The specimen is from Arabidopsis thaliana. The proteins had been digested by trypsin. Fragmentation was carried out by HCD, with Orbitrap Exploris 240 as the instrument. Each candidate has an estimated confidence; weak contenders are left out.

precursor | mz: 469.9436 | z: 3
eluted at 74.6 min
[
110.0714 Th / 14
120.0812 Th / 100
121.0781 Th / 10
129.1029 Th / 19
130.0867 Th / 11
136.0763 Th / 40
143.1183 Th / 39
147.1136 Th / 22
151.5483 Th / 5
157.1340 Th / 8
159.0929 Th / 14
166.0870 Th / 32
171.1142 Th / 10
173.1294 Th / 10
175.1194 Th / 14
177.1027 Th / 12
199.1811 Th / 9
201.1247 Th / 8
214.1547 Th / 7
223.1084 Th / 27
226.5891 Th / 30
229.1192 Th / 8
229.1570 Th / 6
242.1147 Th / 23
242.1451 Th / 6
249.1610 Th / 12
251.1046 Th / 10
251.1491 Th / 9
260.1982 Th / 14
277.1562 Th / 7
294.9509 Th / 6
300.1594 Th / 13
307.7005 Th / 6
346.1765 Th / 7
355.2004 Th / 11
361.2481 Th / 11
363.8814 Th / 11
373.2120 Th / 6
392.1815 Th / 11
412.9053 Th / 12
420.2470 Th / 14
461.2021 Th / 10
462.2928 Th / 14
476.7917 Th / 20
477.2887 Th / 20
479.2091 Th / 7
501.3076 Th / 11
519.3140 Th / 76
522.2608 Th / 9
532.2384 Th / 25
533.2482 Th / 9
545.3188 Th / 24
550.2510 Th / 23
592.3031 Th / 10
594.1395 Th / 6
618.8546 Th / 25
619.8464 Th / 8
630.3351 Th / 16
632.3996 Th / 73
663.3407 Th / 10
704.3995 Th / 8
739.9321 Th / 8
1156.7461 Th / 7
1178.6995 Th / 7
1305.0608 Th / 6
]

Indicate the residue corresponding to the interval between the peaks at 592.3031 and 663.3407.
Subtraction gives 71.0376, which matches the residue mass of alanine (A) (71.0371).

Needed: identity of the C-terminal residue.
Residue: lysine (K).

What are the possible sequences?
  ISYIDAILGTTLK: confident, 99%

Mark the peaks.
y5 at 519.3140, y6 at 632.3996, imm(Y) at 136.0763, y1 at 147.1136, y1-18 at 129.1029, y2 at 260.1982, y4 at 462.2928, int. IDA at 300.1594, y1-17 at 130.0867, y5-18 at 501.3076, int. YID at 392.1815, y3 at 361.2481, b6 at 663.3407, b5 at 592.3031, a2 at 173.1294, b2 at 201.1247, b3-18 at 346.1765, y6-18^2 at 307.7005, int. LGTT at 373.2120

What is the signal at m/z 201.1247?
Assignment for m/z 201.1247: b2, i.e. the first 2 residues (IS), charge 1+.

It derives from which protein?
Chaperone protein dnaJ A6, chloroplastic (DJA6, Q9SJZ7), residues 352 to 364 (other genes whose proteins hold it: 1).

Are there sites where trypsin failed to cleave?
No site was missed.

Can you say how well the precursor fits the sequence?
Theoretical m/z 469.9413; mass error +4.9 ppm.